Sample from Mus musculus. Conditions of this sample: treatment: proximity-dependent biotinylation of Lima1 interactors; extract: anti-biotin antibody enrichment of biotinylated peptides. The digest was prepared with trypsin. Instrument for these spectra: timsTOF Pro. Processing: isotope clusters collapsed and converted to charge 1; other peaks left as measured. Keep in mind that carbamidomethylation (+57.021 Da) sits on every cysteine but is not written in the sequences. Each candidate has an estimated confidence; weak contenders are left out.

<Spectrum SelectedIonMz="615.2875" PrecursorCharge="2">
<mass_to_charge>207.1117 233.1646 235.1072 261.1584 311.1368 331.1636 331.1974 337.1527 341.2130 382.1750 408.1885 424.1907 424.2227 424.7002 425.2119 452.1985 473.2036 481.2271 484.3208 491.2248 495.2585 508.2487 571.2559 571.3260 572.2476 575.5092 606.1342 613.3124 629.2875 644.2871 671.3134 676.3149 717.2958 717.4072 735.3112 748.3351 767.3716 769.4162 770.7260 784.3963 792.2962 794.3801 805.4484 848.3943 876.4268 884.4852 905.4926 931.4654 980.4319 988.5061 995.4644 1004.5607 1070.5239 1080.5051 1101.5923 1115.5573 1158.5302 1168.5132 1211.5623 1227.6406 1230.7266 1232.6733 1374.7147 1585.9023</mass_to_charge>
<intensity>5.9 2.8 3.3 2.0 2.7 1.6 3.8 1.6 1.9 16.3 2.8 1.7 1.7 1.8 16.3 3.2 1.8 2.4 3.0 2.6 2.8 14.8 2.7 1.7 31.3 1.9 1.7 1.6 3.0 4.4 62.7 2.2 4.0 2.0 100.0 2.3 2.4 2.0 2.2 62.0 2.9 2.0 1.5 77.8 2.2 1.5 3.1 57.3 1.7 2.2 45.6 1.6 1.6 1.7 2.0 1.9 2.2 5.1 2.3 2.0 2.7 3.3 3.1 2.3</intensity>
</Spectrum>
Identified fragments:
| m/z | ion |
|---|---|
| 425.2119 | y_3 |
| 572.2476 | y_4 |
| 735.3112 | y_5 |
| 848.3943 | y_6 |
| 424.7002 | y_6++ |
| 995.4644 | y_7 |
| 1158.5302 | y_8 |
| 235.1072 | b_2 |
| 382.1750 | b_3 |
| 495.2585 | b_4 |
| 408.1885 | y_3-NH3 |
| 508.2487 | y_4-CH4SO |
| 671.3134 | y_5-CH4SO |
| 717.2958 | y_5-H2O |
| 784.3963 | y_6-CH4SO |
| 931.4654 | y_7-CH4SO |
| 571.2559 | y_8-NH3++ |
| 207.1117 | a_2 |
| 233.1646 | int FL-CO |
| 261.1584 | int FL |
| 311.1368 | int YF |
| 424.1907 | int LYM[Oxidation] |
| 424.2227 | int YFL |
First choice: AYFLYM[Oxidation]YSR
Chance of being right: 99%
Lower-ranked matches: none close
PTMs: oxidation on M6 | Monoisotopic mass: 1228.5587 Da | Mass error: +1.4 ppm | Bonds covered: 6 of 8 | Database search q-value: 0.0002 | Source protein: Cell division cycle protein 23 homolog (Cdc23, Q8BGZ4) | Residues: 114-122 | Order not shown by the fragments: Y7-R9